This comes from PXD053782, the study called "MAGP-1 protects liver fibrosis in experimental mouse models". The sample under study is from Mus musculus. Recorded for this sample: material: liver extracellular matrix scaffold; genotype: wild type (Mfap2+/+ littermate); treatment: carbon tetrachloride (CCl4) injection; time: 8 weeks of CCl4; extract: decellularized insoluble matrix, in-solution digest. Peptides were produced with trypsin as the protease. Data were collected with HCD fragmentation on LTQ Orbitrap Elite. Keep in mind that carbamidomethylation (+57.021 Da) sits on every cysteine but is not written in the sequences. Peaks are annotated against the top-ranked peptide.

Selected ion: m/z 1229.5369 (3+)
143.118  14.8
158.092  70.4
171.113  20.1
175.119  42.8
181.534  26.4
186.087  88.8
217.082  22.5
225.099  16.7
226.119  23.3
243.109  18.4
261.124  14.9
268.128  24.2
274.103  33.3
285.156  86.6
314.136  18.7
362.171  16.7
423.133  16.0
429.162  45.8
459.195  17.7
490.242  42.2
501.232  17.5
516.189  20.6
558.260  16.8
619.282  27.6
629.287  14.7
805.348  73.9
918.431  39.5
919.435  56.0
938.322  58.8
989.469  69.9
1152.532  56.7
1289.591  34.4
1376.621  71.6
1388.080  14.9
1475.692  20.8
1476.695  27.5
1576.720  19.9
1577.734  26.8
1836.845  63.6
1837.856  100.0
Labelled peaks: 175.119 [y1], 490.242 [y3], 619.282 [y4], 805.348 [y6], 918.431 [y7], 989.469 [y8], 1152.532 [y9], 1289.591 [y10], 1376.621 [y11], 1475.692 [y12], 1836.845 [y15], 186.087 [b2], 285.156 [b3], 501.232 [b5], 268.128 [b3-NH3], 158.092 [a2], 143.118 [internal-AV-CO], 171.113 [internal-AV], 217.082 [internal-SE], 225.099 [internal-SH], 226.119 [internal-QP], 243.109 [internal-NQ], 261.124 [internal-PY], 274.103 [internal-SEG], 314.136 [internal-PTD], 362.171 [internal-PYT], 423.133 [internal-CFD], 429.162 [internal-PTDD], 1476.695 [y12+i], 1837.856 [y15+i]
Peptide candidates:
1) NAVSEGLNQPTDDSCFDPYTVSHYAIGEEWER (almost certain)
PTMs: only the fixed ones | Formula: C159H228N42O58S | Error: -0.4 ppm | Matched intensity: 82% | Bonds covered: 14 of 31 | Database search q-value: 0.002 | Source protein: Fibronectin (Fn1, P11276) | Position in protein: 2282-2313 | Termini: one end was not made by the enzyme